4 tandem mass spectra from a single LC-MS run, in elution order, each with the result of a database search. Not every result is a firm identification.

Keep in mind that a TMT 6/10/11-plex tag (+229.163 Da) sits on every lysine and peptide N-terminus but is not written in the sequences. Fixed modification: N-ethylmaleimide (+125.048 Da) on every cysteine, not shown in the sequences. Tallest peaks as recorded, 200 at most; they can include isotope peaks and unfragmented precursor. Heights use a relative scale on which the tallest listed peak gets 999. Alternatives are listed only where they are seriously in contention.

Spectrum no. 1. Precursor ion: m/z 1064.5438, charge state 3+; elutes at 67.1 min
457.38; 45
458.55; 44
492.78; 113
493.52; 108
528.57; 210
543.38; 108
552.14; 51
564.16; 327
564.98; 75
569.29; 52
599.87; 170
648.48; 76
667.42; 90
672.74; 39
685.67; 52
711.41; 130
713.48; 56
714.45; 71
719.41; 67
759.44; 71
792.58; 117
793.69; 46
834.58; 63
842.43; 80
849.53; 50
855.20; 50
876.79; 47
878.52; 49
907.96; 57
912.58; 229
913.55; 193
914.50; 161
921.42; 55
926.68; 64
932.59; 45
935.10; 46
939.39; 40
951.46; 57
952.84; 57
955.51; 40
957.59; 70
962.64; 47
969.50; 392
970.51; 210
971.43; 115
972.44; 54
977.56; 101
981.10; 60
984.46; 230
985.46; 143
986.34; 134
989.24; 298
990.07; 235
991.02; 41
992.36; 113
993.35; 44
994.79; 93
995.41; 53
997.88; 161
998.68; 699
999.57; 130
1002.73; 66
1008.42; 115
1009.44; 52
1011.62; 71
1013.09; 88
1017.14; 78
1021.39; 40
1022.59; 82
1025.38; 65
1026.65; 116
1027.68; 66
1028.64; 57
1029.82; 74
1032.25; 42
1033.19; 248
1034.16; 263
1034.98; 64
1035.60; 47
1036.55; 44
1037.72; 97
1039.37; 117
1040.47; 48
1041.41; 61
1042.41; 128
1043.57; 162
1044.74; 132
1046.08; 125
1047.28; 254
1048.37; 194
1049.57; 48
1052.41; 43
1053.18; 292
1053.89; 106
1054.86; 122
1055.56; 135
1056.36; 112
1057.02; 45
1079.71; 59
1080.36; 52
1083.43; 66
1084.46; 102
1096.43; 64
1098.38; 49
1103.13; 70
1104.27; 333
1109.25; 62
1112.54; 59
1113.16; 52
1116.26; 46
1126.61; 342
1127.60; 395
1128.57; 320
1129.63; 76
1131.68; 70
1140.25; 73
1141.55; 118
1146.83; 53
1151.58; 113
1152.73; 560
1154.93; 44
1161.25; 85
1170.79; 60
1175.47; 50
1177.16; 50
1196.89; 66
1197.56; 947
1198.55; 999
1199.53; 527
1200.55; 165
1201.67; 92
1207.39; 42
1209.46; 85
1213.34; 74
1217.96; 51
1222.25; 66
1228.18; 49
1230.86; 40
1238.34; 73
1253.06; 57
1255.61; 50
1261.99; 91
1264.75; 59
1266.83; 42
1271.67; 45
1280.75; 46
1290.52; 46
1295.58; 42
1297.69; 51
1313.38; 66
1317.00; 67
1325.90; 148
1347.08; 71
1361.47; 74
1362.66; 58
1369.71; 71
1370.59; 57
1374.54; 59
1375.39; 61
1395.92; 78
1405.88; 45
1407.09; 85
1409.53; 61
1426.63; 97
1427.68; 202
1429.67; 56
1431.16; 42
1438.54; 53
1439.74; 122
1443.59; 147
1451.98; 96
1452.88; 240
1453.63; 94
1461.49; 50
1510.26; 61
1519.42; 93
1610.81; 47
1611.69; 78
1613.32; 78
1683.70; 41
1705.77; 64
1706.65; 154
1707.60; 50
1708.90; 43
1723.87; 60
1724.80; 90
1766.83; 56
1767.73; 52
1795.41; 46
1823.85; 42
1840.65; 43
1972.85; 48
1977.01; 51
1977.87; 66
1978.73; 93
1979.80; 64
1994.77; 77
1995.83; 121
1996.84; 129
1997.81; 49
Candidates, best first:
1. PIEAAMAAAAAPGSGNGVGGGGGTAGPGSGAGTLPR | high, 90%
Modified residues: only the fixed ones; Precursor error: +3.2 ppm; Share of listed intensity explained: 26%; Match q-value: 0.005; Order taken from the database: P1-E3, P12-V18, T24-A25, P27-A31, G32-R36
Matched peaks:
- y_5, 543.38
- b_3, 569.29
- b_5, 711.41
- b_6, 842.43
- y_10, 912.58
- y_11, 969.50
- y_11 13C, 970.51
- b_8, 984.46
- b_8 13C, 985.46
- y_25²⁺ or b_22²⁺, 997.88
- y_12-H2O, 1022.59
- b_9, 1055.56
- b_9 13C, 1056.36
- y_28²⁺, 1104.27
- b_10, 1126.61
- y_13, 1141.55
- b_11, 1197.56
- y_14, 1198.55
- y_14 13C, 1199.53
- y_15, 1255.61
- y_17, 1369.71
- y_17 13C, 1370.59
- y_18, 1426.63
- b_34-H2O²⁺, 1451.98

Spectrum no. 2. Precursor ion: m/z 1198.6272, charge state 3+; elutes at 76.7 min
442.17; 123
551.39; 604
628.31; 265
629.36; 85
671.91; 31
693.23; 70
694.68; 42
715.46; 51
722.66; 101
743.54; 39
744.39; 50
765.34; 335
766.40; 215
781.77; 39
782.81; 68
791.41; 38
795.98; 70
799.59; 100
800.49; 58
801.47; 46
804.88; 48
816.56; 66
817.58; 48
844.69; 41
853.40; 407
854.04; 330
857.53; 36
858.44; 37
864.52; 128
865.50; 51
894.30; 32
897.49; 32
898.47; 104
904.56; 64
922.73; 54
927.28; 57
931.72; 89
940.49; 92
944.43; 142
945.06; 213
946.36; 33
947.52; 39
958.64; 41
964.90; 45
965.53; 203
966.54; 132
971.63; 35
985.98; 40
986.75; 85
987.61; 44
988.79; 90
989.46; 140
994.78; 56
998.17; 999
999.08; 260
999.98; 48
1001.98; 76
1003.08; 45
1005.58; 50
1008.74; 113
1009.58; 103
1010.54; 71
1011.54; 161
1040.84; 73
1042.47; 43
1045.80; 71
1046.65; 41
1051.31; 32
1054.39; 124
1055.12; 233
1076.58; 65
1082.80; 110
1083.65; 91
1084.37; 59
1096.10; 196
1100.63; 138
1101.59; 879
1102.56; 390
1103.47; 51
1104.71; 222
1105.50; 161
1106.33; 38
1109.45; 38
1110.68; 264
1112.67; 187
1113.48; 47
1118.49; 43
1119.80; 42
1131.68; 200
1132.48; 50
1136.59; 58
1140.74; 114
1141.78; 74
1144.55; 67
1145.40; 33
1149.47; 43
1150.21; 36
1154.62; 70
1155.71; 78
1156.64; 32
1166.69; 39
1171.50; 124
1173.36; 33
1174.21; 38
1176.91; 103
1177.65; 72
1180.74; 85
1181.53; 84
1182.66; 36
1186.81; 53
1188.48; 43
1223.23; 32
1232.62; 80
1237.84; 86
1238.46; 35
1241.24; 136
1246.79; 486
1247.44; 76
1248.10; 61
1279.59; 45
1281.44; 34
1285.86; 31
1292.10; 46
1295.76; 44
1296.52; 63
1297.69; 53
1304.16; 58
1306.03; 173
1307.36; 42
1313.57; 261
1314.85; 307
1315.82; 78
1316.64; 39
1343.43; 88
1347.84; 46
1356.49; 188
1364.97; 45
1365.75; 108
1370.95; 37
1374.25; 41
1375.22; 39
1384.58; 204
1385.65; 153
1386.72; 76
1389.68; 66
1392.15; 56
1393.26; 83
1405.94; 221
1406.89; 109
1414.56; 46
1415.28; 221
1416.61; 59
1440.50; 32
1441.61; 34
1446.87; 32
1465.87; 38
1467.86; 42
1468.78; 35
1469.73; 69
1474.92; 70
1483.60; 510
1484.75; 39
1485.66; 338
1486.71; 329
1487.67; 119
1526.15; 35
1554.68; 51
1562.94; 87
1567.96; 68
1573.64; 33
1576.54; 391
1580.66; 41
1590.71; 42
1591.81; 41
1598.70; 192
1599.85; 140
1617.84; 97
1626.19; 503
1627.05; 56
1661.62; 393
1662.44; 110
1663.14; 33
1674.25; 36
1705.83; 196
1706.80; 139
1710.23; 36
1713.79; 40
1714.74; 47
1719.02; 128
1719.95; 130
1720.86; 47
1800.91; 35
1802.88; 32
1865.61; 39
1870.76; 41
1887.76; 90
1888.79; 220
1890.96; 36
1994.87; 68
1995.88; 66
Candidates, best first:
1. QKTGLDSPTGFDSSDITANSFTVHWVAPR at M+1 | high, 90%
2. QKTGLDSPTGFDSSDITAN[Deamidated]SFTVHWVAPR | very low, 10%
Deamidation and a 13C precursor both add about 1 Da.
Modified residues: only the fixed ones; Share of listed intensity explained: 50%; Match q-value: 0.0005; Order taken from the database: Q1-K2, G4-D6, S7-F11, N19-S20, P28-R29
Matched peaks (first sequence):
- y_4, 442.17
- b_6²⁺, 551.39
- y_5, 628.31
- y_5 13C, 629.36
- b_2, 715.46
- y_6, 765.34
- y_6 13C, 766.40
- b_3, 816.56
- b_12²⁺, 853.40
- y_7, 864.52
- y_7 13C, 865.50
- b_14²⁺, 940.49
- y_17²⁺, 944.43
- y_8, 965.53
- y_8 13C, 966.54
- b_15²⁺, 998.17
- y_18²⁺, 1001.98
- b_16²⁺, 1054.39
- b_17-H2O²⁺, 1096.10
- b_6, 1101.59
- b_6 13C, 1102.56
- y_9, 1112.67
- y_9 13C, 1113.48
- b_18-H2O²⁺, 1131.68
- b_18²⁺, 1140.74
- b_20²⁺, 1241.24
- y_23²⁺, 1246.79
- y_11, 1313.57
- b_21²⁺, 1314.85
- y_12, 1384.58
- y_12 13C, 1385.65
- b_24²⁺, 1483.60
- y_13, 1485.66
- y_13 13C, 1486.71
- b_25²⁺, 1576.54
- y_14, 1598.70
- y_14 13C, 1599.85
- b_26²⁺, 1626.19
- b_27²⁺, 1661.62
- b_12, 1705.83
- b_12 13C, 1706.80
- y_15, 1713.79
- y_15 13C, 1714.74
- y_16, 1800.91
- y_17, 1887.76
- b_15, 1994.87
- b_15 13C, 1995.88

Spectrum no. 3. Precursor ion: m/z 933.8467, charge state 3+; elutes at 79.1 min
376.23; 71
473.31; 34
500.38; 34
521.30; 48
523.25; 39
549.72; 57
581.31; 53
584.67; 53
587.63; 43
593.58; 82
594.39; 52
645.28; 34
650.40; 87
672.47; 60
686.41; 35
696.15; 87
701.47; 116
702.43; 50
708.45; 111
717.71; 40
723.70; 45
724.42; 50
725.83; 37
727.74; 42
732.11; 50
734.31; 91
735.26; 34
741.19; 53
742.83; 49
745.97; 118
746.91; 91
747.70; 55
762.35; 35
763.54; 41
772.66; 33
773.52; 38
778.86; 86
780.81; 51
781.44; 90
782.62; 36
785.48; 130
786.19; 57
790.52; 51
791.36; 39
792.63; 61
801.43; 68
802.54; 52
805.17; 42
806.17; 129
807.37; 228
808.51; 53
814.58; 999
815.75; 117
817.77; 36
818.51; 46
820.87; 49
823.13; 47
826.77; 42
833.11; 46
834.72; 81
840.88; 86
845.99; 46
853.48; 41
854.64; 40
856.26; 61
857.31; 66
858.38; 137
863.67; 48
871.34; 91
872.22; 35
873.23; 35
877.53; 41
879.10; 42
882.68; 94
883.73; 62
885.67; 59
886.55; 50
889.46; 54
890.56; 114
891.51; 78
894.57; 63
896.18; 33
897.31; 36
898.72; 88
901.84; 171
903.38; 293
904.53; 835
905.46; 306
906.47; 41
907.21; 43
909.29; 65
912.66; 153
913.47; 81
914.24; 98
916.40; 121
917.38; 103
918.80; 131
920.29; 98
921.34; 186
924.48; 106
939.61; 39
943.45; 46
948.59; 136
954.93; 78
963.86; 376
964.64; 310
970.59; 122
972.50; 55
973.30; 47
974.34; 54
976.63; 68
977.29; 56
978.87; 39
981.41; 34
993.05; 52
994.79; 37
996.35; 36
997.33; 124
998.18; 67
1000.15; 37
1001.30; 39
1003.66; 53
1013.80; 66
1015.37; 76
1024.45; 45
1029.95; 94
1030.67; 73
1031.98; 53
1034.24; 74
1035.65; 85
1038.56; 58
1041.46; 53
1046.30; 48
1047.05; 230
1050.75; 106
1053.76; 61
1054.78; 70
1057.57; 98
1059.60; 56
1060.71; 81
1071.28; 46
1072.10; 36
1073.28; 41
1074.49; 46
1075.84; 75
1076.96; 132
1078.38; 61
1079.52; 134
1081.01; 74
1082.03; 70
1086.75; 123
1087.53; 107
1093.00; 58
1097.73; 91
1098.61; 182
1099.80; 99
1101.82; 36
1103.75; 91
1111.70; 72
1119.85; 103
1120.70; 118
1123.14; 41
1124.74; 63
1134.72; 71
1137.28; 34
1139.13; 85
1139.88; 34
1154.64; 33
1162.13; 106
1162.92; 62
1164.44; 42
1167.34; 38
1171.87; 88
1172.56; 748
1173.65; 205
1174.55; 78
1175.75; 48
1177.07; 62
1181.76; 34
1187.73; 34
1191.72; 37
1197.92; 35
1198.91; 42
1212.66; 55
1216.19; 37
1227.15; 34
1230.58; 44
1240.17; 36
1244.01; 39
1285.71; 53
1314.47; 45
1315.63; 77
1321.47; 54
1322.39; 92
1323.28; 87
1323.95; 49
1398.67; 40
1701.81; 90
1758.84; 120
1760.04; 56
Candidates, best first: unassigned

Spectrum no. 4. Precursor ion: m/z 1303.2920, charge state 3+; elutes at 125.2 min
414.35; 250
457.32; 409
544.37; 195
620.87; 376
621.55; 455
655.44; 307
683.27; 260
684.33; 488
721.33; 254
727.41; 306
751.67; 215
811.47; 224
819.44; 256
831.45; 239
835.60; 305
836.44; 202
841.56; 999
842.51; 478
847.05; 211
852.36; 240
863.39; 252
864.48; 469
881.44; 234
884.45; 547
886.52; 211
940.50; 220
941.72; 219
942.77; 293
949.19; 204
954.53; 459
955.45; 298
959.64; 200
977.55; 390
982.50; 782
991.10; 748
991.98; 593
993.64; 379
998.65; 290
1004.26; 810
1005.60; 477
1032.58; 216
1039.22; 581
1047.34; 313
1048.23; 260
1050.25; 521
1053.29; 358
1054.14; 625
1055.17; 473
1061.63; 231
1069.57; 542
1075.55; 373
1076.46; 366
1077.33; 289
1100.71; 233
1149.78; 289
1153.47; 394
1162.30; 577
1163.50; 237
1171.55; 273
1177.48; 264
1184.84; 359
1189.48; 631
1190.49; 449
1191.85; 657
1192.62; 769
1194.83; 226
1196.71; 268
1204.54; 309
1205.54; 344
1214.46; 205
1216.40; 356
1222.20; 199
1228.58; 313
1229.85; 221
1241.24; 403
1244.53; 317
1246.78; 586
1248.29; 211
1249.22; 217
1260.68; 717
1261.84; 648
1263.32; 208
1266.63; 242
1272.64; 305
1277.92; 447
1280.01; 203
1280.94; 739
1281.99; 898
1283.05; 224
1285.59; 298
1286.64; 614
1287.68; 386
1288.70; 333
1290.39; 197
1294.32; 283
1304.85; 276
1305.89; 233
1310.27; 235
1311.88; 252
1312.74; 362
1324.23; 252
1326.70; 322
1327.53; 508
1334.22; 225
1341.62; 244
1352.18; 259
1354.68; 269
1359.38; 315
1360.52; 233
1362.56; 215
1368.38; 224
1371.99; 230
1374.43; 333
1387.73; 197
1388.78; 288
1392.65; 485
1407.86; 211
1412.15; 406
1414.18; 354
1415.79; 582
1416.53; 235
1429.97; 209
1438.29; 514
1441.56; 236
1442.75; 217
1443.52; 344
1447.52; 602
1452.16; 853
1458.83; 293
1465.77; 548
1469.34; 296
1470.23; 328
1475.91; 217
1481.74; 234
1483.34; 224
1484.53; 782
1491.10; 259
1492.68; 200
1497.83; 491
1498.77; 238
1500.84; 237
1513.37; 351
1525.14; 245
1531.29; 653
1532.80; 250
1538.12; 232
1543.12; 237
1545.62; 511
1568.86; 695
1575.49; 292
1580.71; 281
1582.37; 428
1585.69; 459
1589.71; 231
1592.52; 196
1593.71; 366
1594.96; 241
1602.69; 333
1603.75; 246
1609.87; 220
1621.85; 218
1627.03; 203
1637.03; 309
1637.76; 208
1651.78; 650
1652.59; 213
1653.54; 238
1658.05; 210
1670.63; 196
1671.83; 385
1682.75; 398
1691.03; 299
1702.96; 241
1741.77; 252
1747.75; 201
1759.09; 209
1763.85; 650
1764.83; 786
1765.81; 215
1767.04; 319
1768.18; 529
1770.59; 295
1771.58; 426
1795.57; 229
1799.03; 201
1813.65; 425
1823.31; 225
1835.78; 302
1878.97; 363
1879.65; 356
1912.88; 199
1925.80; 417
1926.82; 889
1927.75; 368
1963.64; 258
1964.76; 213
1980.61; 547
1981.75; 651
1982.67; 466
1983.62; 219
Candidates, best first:
1. AILGVQEEN[Deamidated]GAWSCLPLTCDHNAWNEAELSR at M+1 | moderate, 70%
Matched peaks:
- b_2, 414.35
- b_5, 683.27
- y_12²⁺, 721.33
- b_6, 811.47
- b_7, 940.50
- y_16²⁺, 991.10
- y_8, 1004.26
- y_17²⁺, 1047.34
- y_9, 1075.55
- y_10, 1189.48
- y_10 13C, 1190.49
- b_11, 1312.74
- y_11, 1326.70
- b_22²⁺, 1416.53
- y_12, 1441.56
- y_12 13C, 1442.75
- b_23²⁺, 1452.16
- y_24²⁺, 1484.53
- b_24²⁺, 1545.62
- b_13, 1585.69
- b_25²⁺, 1602.69
- y_28²⁺, 1691.03
- b_28²⁺, 1767.04
- y_14, 1770.59
- b_14, 1813.65
- b_29²⁺, 1823.31
- b_15, 1926.82
- b_15 13C, 1927.75
- y_16, 1980.61
- y_16 13C, 1981.75

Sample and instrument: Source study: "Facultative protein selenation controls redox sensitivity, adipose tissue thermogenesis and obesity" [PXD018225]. The specimen is from Mus musculus. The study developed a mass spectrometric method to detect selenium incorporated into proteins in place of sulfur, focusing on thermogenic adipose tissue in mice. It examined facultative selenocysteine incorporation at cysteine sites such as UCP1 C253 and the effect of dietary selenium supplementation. Digestion was done with trypsin. Tandem mass spectra were obtained on LTQ Orbitrap Velos by means of CID fragmentation. Fragment m/z values are accurate only to about 0.5.